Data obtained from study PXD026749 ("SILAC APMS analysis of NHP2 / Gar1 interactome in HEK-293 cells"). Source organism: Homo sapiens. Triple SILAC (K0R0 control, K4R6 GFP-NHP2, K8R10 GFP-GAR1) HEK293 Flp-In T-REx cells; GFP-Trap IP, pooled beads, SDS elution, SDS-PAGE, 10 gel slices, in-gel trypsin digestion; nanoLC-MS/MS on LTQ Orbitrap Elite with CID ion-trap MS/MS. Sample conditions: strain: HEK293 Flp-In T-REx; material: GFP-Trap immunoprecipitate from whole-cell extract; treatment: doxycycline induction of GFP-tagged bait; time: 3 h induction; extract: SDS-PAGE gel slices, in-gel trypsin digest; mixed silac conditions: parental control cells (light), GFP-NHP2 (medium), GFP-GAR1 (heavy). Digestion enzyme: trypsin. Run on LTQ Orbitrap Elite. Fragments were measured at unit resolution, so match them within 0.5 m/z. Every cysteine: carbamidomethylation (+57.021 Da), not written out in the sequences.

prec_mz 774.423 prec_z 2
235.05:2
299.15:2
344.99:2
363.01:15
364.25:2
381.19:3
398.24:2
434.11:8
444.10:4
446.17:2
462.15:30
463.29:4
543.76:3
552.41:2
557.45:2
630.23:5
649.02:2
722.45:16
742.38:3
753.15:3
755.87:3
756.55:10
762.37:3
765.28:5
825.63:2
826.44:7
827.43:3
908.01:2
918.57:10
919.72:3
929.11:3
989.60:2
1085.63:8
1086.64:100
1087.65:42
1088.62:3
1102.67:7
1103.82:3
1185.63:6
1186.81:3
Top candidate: M(+15.99)SQVPAPVPLMSLR(+6.02) (confident, 99%)
Molecular formula: C61[13C]6H116N18O19S2
Explained intensity: 80%
From protein: Serine/arginine repetitive matrix protein 2 (SRRM2, Q9UQ35)
Residues: 2208-2221
Peak assignments: b2 235.05; b3-H2O 344.99; b3 363.01; y3 381.19; a4 434.11; b4-H2O 444.10; b4 462.15; b4 iso1 463.29; y10++ 543.76; b6 630.23; y6 722.45; b8 826.44; b8 iso1 827.43; y8 918.57; y8 iso1 919.72; y9 989.60; y10 1086.64; y10 iso1 1087.65; y11 1185.63; y11 iso1 1186.81